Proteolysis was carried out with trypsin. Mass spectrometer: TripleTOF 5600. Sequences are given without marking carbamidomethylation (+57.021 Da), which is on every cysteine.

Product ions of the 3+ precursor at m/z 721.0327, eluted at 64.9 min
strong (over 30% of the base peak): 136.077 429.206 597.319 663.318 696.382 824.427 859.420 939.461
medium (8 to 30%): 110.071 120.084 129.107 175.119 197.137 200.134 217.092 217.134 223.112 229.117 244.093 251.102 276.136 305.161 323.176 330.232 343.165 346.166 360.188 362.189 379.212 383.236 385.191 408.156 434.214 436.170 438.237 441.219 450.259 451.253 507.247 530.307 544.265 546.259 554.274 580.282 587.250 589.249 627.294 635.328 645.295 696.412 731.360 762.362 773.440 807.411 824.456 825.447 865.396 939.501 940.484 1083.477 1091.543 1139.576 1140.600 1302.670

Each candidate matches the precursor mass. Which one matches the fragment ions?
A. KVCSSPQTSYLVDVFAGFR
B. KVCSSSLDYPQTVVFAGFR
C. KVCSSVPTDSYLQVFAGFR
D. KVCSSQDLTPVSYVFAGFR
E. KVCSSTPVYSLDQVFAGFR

Candidate E. Matched b and y ions by option: 4 for A, 4 for B, 7 for C, 4 for D and 10 for E.

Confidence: near certain, 99%
Matched peaks:
175.119,y1 +R
379.212,y3 +GF
597.319,y5 +FA
696.382,y6 +V
824.456,y7 +Q
939.461,y8 +D
1139.576,y10 +SL
1302.670,y11 +Y
663.318,b6
859.420,b8 +PV
305.161,y2-NH3
362.189,y3-NH3
580.282,y5-NH3
807.411,y7-NH3
229.117,b4-H2O++
544.265,b5-H2O
645.295,b6-H2O
546.259,b10-H2O++
244.093,internal DQ
251.102,internal YS
276.136,internal FAG
343.165,internal DQV
120.084,imm. F
136.077,imm. Y